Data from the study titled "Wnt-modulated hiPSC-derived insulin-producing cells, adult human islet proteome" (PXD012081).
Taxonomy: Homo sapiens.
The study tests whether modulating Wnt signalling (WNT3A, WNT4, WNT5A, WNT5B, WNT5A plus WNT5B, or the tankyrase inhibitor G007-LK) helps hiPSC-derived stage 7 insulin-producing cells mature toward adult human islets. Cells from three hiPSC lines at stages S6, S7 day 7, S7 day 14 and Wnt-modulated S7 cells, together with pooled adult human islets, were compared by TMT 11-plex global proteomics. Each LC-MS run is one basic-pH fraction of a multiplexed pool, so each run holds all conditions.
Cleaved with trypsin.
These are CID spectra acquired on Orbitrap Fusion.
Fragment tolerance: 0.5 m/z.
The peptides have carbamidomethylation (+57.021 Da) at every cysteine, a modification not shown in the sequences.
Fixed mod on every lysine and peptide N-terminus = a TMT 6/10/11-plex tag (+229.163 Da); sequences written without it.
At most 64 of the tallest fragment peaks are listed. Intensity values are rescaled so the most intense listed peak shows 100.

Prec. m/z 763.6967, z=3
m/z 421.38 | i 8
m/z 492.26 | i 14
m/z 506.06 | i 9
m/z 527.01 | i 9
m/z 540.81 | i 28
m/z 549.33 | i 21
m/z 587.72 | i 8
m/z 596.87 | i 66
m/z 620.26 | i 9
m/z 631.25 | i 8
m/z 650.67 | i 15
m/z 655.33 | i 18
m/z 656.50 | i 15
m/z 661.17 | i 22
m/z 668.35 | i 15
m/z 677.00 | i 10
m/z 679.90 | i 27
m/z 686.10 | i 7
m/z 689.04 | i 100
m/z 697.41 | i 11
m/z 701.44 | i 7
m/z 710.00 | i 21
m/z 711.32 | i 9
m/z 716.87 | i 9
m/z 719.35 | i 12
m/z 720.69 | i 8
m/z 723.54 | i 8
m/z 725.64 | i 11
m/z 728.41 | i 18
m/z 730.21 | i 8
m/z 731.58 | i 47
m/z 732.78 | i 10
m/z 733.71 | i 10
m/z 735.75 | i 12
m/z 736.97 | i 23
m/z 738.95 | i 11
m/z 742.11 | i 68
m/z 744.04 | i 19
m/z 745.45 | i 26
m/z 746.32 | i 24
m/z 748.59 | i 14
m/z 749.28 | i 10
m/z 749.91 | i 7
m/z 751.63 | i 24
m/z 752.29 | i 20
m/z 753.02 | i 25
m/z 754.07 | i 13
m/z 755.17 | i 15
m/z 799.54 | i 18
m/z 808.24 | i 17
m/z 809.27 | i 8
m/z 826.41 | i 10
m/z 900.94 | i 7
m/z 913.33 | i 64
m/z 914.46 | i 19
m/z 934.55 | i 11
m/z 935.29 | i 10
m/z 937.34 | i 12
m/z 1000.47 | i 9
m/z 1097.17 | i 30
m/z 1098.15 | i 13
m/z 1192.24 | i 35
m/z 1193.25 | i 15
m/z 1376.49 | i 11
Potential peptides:
1) AAPWGSNPSPSAESTQAMDR 90%
Calculated mass: 2288.0694 Da | Error: -0.5 ppm | Bonds covered: 8 of 19 | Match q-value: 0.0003 | Source protein: Dedicator of cytokinesis protein 7 (DOCK7, Q96N67) | Protein positions: 938-957 | Taxon: Homo sapiens | Neutral mass: 2288.068 Da | Order taken from the database: A1-W4, G5-N7, P8-S9, P10-A12, S14-T15, A17-M18, D19-R20
Peak assignments:
m/z 492.26: y4
m/z 587.72: y11-H2O++
m/z 596.87: y11++
m/z 620.26: y5
m/z 631.25: y12-H2O++
m/z 655.33: b4
m/z 677.00: b12++
m/z 689.04: y13++
m/z 808.24: y7
m/z 809.27: y7 13C
m/z 826.41: b15-H2O++
m/z 913.33: b7
m/z 914.46: b7 13C
m/z 937.34: y8
m/z 1000.47: b18++
m/z 1192.24: y11
m/z 1193.25: y11 13C
m/z 1376.49: y13